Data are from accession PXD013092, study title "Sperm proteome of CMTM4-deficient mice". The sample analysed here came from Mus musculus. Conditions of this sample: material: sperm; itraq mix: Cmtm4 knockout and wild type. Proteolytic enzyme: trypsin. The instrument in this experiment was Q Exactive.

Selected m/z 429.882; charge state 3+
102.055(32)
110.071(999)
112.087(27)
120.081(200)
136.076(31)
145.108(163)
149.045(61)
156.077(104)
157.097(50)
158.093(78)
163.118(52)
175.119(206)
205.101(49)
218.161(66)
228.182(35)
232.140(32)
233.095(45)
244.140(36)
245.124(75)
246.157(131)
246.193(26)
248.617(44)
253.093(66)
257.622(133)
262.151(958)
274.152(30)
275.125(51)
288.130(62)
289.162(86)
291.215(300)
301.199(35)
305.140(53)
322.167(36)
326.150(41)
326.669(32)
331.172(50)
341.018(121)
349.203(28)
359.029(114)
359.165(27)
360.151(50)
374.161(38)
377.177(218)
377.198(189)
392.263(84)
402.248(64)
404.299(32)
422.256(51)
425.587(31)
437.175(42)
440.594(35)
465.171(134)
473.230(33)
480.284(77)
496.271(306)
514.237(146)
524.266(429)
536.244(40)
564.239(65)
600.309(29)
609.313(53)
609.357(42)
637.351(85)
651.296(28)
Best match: (+144.10)-TMFLHHN(+0.98)SR (99%)
Intensity explained: 68%; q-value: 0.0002; From protein: Disintegrin and metalloproteinase domain-containing protein 7 (Adam7, O35227); Protein's organism: Mus musculus; Measured neutral mass: 1286.624 Da
Identified fragments: imm(H) 110.071, imm(R-17) 112.087, imm(F) 120.081, tag ion 145.108, y1-17 158.093, y1 175.119, a1 218.161, y2-18 244.140, y2-17 245.124, b1 246.157, y4-18(2+) 248.617, internal HN(+0.98) 253.093, y4(2+) 257.622, y2 262.151, internal HH 275.125, y5(2+) 326.150, a2 349.203, y3-18 359.165, y3-17 360.151, y3 377.177, b2 377.198, a3 496.271, y4 514.237, b3 524.266, a4 609.357, b4 637.351, y5 651.296